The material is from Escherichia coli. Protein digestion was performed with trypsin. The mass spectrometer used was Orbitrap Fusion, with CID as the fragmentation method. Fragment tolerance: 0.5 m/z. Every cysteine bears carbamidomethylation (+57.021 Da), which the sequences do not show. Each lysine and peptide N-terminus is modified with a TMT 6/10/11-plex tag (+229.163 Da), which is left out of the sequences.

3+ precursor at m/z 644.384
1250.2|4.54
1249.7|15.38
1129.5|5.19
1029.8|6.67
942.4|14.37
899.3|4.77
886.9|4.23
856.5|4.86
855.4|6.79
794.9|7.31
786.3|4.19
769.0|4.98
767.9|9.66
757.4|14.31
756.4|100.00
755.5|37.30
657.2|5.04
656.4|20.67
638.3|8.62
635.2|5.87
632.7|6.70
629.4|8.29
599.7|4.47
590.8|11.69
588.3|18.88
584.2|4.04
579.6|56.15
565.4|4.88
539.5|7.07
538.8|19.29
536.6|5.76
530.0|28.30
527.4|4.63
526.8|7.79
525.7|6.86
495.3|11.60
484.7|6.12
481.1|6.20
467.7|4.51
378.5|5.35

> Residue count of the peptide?
16 residues.

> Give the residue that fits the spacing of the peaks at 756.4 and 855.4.
The observed gap, 99.0, agrees with the residue mass of valine (V), 99.1.

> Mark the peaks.
588.3 (y5) | 756.4 (y7) | 855.4 (y8) | 942.4 (y9) | 794.9 (y15^2) | 527.4 (b3) | 656.4 (b4) | 755.5 (b5) | 495.3 (b7^2) | 538.8 (b8^2) | 629.4 (y12-H2O^2) | 530.0 (b8-H2O^2) | 579.6 (b9-H2O^2 or y11-H2O^2) | 757.4 (y7 M+1)

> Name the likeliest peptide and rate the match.
LLAEVPHSVPAVTVNR
Est. probability: 99%
Alternatives: none